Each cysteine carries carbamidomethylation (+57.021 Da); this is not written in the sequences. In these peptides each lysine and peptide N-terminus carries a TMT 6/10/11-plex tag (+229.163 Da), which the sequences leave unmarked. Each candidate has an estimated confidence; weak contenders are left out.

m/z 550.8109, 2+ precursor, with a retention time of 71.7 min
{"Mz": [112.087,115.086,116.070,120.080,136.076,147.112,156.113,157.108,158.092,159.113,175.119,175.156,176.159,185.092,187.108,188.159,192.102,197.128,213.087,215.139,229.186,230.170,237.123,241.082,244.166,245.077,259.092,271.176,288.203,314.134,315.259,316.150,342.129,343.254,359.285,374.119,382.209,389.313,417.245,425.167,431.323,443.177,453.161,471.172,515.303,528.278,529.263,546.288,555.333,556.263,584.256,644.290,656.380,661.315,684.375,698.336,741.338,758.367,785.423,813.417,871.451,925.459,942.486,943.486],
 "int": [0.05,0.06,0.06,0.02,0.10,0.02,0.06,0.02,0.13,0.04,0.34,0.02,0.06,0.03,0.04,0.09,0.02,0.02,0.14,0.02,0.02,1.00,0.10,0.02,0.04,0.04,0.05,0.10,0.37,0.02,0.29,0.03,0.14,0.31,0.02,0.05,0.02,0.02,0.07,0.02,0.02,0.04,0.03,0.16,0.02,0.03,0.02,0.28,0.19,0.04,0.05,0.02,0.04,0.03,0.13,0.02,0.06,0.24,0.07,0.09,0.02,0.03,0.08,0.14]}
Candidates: {"IPDEELR": 0.99}
Modified residues: only the fixed ones
Formula: C45[13C]4H82N11[15N]O16
Precursor mass error: -0.3 ppm
Explained intensity: 77%
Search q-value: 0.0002
Precursor neutral mass: 1099.607 Da
Peaks accounted for:
- 230.170: intact tag
- 288.203: y2
- 175.119: y1
- 343.254: b1
- 315.259: a1
- 546.288: y4
- 758.367: y6
- 555.333: b3
- 471.172: int. PDEE
- 342.129: int. PDE
- 213.087: int. PD
- 158.092: y1-17
- 684.375: b4
- 271.176: y2-17
- 813.417: b5
- 417.245: y3
- 785.423: a5
- 741.338: y6-17
- 112.087: R-17 immonium
- 584.256: int. PDEEL
- 374.119: int. DEE
- 259.092: int. EE
- 656.380: a4
- 245.077: int. DE
- 185.092: int. PD-28
- 528.278: y4-18
- 661.315: y5
- 157.108: y1-18
- 644.290: y5-17
- 241.082: int. EE-18
- 529.263: y4-17

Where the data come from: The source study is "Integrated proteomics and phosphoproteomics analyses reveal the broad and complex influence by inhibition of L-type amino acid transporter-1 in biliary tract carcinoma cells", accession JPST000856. The material is from Homo sapiens. The sample: strain: KKU-100; material: biliary tract cancer cells; extract: whole proteome. Protease for the digest: trypsin. Acquired on Q Exactive.